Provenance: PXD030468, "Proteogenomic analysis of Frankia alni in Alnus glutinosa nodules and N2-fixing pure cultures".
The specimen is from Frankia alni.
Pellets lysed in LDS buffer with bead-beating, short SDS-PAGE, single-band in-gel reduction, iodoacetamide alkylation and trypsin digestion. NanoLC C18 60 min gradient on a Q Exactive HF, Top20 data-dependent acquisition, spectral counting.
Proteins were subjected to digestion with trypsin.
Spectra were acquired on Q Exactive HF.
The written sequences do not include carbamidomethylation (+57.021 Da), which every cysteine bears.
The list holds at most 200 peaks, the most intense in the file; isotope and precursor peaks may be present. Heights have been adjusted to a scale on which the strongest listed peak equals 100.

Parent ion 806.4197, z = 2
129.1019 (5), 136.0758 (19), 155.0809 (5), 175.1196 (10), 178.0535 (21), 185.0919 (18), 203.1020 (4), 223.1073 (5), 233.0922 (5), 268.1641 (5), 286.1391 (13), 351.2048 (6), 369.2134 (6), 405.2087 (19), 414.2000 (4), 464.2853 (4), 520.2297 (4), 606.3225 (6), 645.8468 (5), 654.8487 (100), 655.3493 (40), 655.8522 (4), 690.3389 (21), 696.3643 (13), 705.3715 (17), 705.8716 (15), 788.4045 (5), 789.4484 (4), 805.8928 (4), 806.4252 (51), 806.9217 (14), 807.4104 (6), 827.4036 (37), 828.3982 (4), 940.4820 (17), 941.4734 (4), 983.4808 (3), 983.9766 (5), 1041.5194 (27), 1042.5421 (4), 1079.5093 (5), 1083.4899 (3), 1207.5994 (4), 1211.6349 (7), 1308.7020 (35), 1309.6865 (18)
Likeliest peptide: TTTPGLTIHAVDTER (firm)
Modified residues: none | Molecular formula: C68H114N20O25 | Precursor error: -1.0 ppm | Explained intensity: 68% | Cleavages seen: 10 of 14 | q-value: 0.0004 | Organism: Frankia alni | Neutral mass: 1610.825 Da | Residues whose order the peaks leave open: T3-P4, G5-L6, A10-V11
Ion assignments:
155.0809 → PG internal
175.1196 → y1
185.0919 → b2-18
203.1020 → b2
268.1641 → PGL internal
286.1391 → b3-18
369.2134 → TPGL internal
405.2087 → y3
414.2000 → y7^2
520.2297 → y4
606.3225 → y11^2
645.8468 → b13-18^2
654.8487 → b13^2
655.3493 → b13^2 13C
655.8522 → b13^2 13C2
690.3389 → y6
696.3643 → y13-18^2
705.3715 → y13^2
705.8716 → y13^2 13C
827.4036 → y7
940.4820 → y8
1041.5194 → y9
1211.6349 → y11
1308.7020 → b13